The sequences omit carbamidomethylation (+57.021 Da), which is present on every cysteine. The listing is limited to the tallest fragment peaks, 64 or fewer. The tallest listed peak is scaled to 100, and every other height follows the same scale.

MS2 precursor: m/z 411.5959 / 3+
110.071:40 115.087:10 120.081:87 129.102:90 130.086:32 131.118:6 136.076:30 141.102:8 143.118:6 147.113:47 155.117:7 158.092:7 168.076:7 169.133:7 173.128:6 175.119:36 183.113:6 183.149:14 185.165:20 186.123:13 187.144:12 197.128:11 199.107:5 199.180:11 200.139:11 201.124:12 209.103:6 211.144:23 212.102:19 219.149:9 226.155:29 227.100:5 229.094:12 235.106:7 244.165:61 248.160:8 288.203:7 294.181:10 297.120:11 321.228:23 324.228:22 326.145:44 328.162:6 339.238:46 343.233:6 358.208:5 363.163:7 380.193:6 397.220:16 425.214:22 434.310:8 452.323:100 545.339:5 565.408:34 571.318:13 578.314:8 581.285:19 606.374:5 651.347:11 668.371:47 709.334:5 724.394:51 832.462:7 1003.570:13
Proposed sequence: KPILLPNNVPK
Reliability: very high
Not ruled out: none found
Formula: C58H101N15O14 | Calculated monoisotopic mass: 1231.7652 Da | Precursor mass error: +0.5 ppm | Matched intensity: 50% | Backbone bonds with an ion: 8 of 10 | Measured neutral mass: 1231.766 Da | Order not shown by the fragments: K1-P2
Fragment ions:
129.10  y1-H2O+
130.09  y1-NH3+
147.11  y1+
226.16  b2+
244.17  y2+
321.23  b3-H2O+
324.23  int(PIL)
326.15  int(PNN)
328.16  int(NNV)
339.24  b3+
343.23  y3+
425.21  int(PNNV)
434.31  b4-H2O+
452.32  b4+
565.41  b5+
571.32  y5+
651.35  y6-NH3+
668.37  y6+

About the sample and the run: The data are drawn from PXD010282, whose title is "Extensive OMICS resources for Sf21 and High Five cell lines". Species listed for the study: Spodoptera frugiperda and Trichoplusia ni. The sample: strain: Sf21; material: cells; extract: tryptic peptides, high pH reversed-phase prefractionated; method: MaxQuant Andromeda peak list, HCD FTMS. Digestion was done with trypsin. Fragment peaks have been charge-reduced to 1+ wherever their charge could be determined.